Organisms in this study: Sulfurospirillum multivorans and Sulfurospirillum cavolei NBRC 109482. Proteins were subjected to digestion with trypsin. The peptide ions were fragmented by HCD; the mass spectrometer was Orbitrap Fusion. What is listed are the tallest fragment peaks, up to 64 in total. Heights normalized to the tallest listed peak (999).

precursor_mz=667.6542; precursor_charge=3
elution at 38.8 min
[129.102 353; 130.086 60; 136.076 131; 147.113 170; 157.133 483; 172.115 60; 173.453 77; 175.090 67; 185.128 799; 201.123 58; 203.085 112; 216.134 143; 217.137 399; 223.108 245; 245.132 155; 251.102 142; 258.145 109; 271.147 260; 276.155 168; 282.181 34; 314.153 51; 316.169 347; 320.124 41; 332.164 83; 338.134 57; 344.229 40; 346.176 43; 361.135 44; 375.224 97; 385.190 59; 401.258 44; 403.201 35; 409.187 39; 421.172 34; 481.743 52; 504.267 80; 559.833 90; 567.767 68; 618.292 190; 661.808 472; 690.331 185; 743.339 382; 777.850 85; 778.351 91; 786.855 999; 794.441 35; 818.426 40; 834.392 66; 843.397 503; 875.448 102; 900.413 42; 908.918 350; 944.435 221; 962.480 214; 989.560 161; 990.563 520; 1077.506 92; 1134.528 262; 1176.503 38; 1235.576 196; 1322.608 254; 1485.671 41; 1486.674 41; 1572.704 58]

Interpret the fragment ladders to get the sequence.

The 3+ precursor ion, m/z 667.6542, has neutral mass 1999.941 Da.

For the y series, read from the C-terminus and start from water plus a proton (19.018):
y1 147.113: +128.095 = K
y2 276.155: +129.042 = E
y3 375.224: +99.069 = V
y4 504.267: +129.043 = E
y 690.331: +186.064 = a mass that would fit W, or A + D, or E + G
y 818.426: +128.095 = K
y 875.448: +57.022 = G
y 962.480: +87.032 = S
y 1077.506: +115.026 = D
y 1134.528: +57.022 = G
y 1235.576: +101.048 = T
y 1322.608: +87.032 = S
y 1485.671: +163.063 = Y
y 1572.704: +87.033 = S
MH+ minus the last y ion: 428.24 = an unread stretch

With a proton (1.007) as the starting point, the b ladder from the N-terminus reads:
b2 185.128: +184.121 = a mass that would fit A + L/I
b3 316.169: +131.041 = M

Given the precursor mass, the b ion at 316.169 and the y ion at 1572.704 break bonds that are 113.08 apart: L/I

Sequence with mass gaps: <gap 184.121>MLSYSTGDSGK<gap 186.064>EVEK. I and L are not distinguished.

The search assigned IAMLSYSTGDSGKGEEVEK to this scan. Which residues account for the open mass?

- IA: calculated 184.121, observed 184.121
- GE: calculated 186.064, observed 186.064
Peptide mass: 1999.941 Da (calculated).

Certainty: 99%
Peak assignments: y1-H2O 129.10 | y1-NH3 130.09 | Y immonium 136.08 | y1 147.11 | a2 157.13 | internal-AM-CO 175.09 | b2 185.13 | internal-LS 201.12 | internal-AM 203.09 | internal-ML-CO 217.14 | internal-SY-CO 223.11 | internal-ML 245.13 | internal-SY 251.10 | y2-H2O 258.15 | y2 276.16 | internal-MLS-H2O 314.15 | b3 316.17 | internal-SYS-H2O 320.12 | internal-MLS 332.16 | internal-SYS 338.13 | internal-STGD 361.14 | y3 375.22 | internal-AMLS 403.20 | y9²⁺ 481.74 | y4 504.27 | y11²⁺ 567.77 | y12²⁺ 618.29 | y13²⁺ 661.81 | y6 690.33 | y14²⁺ 743.34 | y15-H2O²⁺ 777.85 | y15-H2O²⁺ isotope 778.35 | y15²⁺ 786.86 | y7 818.43 | y16-H2O²⁺ 834.39 | y16²⁺ 843.40 | y8 875.45 | y17²⁺ 908.92 | y18²⁺ 944.44 | y9 962.48 | y10 1077.51 | y11 1134.53 | y12 1235.58 | y13 1322.61 | y14 1485.67 | y14 isotope 1486.67 | y15 1572.70